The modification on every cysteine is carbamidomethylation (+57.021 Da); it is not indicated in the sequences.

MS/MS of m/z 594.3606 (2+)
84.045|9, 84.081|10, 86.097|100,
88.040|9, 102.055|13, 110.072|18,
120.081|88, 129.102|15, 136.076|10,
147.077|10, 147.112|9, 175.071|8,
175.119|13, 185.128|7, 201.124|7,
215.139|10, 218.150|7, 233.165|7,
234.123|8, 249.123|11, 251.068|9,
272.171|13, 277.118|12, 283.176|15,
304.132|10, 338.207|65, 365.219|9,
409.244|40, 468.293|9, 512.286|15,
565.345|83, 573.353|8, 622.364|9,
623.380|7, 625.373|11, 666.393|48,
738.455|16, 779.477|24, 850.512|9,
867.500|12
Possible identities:
- (-17.03)-QILALTPPVPR 99%
Elemental formula: C56H94N14O14
Precursor error: -0.6 ppm
Explained intensity: 57%
Marked peaks:
175.119 → y1+
272.171 → y2+
468.293 → y4+
565.345 → y5+
283.176 → y5++
666.393 → y6+
779.477 → y7+
850.512 → y8+
338.207 → b3+
409.244 → b4+
623.380 → b6+
84.045 → a1+
185.128 → int LA
215.139 → int LT
86.097 → immonium L/I

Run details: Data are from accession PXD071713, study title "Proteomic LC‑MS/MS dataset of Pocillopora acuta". Organism(s): Pocillopora acuta. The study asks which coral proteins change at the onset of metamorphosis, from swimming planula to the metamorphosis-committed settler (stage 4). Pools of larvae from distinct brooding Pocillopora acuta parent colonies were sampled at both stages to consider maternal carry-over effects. Sample details: material: whole larvae (pool of 10); time: planula larva. Cleaved with trypsin. Instrument and fragmentation method: Q Exactive HF, HCD.